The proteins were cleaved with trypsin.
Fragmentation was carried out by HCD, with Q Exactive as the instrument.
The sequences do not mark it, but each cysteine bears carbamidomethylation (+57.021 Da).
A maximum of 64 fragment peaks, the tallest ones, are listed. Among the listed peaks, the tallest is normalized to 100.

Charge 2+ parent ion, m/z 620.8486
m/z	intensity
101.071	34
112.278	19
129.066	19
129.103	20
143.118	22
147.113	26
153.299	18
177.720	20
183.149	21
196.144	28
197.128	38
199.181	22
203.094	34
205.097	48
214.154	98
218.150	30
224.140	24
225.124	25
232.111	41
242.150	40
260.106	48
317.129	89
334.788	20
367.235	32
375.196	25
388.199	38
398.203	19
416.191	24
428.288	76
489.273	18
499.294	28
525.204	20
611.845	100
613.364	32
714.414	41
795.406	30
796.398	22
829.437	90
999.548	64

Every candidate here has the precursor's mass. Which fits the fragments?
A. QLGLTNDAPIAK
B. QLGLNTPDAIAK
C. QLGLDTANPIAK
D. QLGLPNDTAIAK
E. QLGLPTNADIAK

It is C, QLGLDTANPIAK. Matching b and y ions: 6 for A, 5 for B, 8 for C, 5 for D and 5 for E.

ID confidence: secure
Peaks accounted for:
101.071 a1
129.103 y1-H2O
147.113 y1
214.154 a2
218.150 y2
224.140 b2-H2O
225.124 b2-NH3
242.150 b2
428.288 y4
611.845 precursor-H2O²⁺
613.364 y6
714.414 y7
795.406 b8-H2O
829.437 y8
999.548 y10